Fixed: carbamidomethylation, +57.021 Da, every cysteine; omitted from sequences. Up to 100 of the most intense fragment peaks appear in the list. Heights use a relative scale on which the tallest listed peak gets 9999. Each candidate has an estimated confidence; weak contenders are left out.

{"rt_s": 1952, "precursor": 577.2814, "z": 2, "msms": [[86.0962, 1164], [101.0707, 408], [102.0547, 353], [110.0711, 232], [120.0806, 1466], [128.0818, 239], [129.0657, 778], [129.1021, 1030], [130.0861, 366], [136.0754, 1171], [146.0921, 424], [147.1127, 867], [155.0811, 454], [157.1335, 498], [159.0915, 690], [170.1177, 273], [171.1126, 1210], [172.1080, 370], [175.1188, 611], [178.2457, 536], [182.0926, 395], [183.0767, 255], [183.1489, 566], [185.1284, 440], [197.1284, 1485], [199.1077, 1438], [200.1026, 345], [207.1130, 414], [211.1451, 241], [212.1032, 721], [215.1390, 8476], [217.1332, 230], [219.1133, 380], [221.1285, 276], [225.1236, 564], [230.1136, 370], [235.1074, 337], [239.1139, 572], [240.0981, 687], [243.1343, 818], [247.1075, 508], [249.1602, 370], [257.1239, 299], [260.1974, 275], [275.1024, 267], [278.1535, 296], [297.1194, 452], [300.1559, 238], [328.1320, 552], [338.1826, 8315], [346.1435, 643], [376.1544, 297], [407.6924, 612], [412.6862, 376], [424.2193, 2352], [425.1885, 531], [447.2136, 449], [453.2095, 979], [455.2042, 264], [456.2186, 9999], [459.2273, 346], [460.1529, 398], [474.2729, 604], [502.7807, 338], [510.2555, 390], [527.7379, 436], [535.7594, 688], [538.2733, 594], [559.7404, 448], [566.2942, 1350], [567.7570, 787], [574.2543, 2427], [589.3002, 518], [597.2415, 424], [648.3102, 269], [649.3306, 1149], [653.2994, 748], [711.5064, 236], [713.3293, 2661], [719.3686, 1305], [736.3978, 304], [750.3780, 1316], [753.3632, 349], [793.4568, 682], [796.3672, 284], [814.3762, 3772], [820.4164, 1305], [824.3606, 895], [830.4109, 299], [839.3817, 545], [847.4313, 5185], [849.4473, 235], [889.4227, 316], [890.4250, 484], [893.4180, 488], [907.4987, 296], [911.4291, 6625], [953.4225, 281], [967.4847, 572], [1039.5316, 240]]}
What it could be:
- EIPTM[Oxidation]LDYR	0.99
Modifications: oxidation on M5 | Monoisotopic mass: 1152.5485 Da | Error: -0.2 ppm | Explained intensity: 66% | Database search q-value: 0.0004 | Taxon: Prevotella intermedia | Precursor neutral mass: 1152.548 Da | Residues whose order the peaks leave open: E1-I2
Peak labels:
y7^2+ 456.22
a2 215.14
y2 338.18
y7 911.43
y7-CH4SO 847.43
y6 814.38
y5 713.33
PTM[Oxidation]LD internal 574.25
y7-CH4SO^2+ 424.22
PT internal 199.11
y4 566.29
y6-CH4SO 750.38
PT-CO internal 171.11
immonium Y 136.08
immonium L/I 86.10
y5-CH4SO 649.33
y3 453.21
b2 243.13
PTM[Oxidation] internal 346.14
y6^2+ 407.69
y1 175.12
IP-CO internal 183.15
b2-H2O 225.12
PTM[Oxidation]-H2O internal 328.13
y7-H2O 893.42
y7-H2O^2+ 447.21
a1 102.05
IPTM[Oxidation] internal 459.23
M[Oxidation]LD internal 376.15
y6-H2O 796.37
IP internal 211.15

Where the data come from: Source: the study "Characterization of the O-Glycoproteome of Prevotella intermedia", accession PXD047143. This one is from Prevotella intermedia ATCC 25611 = DSM 20706. Digestion was done with trypsin. The data come from Orbitrap Fusion Lumos.